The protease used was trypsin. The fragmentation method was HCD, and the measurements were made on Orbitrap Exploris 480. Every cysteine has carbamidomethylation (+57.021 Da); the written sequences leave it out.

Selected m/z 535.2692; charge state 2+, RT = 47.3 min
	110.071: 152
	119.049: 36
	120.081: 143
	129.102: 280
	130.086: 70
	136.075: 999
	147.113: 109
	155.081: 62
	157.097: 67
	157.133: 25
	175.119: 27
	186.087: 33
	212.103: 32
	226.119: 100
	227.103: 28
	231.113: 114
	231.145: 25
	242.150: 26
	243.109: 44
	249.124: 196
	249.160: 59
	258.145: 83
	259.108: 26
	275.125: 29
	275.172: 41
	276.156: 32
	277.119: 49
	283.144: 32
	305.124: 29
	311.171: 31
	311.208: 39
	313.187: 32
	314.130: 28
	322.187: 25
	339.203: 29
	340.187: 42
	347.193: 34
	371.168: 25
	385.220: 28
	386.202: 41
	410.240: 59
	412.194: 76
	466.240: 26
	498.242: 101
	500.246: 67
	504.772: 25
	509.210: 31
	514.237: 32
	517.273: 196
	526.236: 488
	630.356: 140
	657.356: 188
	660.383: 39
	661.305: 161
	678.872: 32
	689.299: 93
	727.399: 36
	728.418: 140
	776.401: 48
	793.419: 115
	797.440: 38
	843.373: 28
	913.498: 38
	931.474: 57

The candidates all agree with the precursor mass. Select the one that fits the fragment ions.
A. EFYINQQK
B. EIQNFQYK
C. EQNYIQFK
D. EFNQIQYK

A. Matched b and y ions stand at 6 for A, 1 for B, 1 for C and 4 for D.

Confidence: 99%
Assigned peaks: 120.081 immonium F, 129.102 y1-H2O+, 130.086 y1-NH3+, 136.075 immonium Y, 147.113 y1+, 243.109 NQ internal, 249.124 a2+, 258.145 y2-NH3+, 259.108 b2-H2O+, 275.172 y2+, 277.119 b2+, 371.168 NQQ internal, 385.220 y3-H2O+, 386.202 y3-NH3+, 500.246 y4-NH3+, 517.273 y4+, 630.356 y5+, 793.419 y6+